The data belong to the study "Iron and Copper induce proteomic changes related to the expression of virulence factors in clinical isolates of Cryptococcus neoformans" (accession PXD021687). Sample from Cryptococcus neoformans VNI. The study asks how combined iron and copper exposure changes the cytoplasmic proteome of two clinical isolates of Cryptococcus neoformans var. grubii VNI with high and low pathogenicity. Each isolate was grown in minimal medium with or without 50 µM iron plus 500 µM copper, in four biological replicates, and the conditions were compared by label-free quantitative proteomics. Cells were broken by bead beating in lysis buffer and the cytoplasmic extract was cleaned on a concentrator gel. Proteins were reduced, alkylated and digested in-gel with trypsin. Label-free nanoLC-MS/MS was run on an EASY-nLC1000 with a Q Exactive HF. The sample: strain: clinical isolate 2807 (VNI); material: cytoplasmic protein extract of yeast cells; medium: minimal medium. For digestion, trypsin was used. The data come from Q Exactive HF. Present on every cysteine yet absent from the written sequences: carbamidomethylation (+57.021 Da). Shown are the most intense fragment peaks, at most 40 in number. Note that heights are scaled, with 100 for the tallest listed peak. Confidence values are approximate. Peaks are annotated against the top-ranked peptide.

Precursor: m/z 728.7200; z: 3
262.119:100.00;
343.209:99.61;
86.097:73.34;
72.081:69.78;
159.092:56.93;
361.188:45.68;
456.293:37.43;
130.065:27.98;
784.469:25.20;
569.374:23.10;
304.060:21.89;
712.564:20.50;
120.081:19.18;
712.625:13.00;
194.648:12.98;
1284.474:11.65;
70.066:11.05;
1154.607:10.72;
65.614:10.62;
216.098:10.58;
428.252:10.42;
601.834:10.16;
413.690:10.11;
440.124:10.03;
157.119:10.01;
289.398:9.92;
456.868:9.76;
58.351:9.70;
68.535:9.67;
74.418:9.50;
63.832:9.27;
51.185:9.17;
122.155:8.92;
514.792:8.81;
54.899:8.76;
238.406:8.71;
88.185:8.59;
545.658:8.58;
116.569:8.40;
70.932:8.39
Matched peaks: 343.209 y3 | 456.293 y4 | 569.374 y5 | 784.469 y7 | 262.119 b2 | 361.188 b3 | 216.098 internal SQ | 428.252 internal VSQL | 70.066 P immonium | 72.081 V immonium | 86.097 L/I immonium | 120.081 F immonium | 159.092 W immonium
Ranked matches:
1. FNVPVDSIENWVSQLLPAR - 0.90
Molecular formula: C100H154N26O29 | Calculated monoisotopic mass: 2183.1375 Da | Precursor mass error: +0.3 ppm | Bond coverage: 6 of 18 | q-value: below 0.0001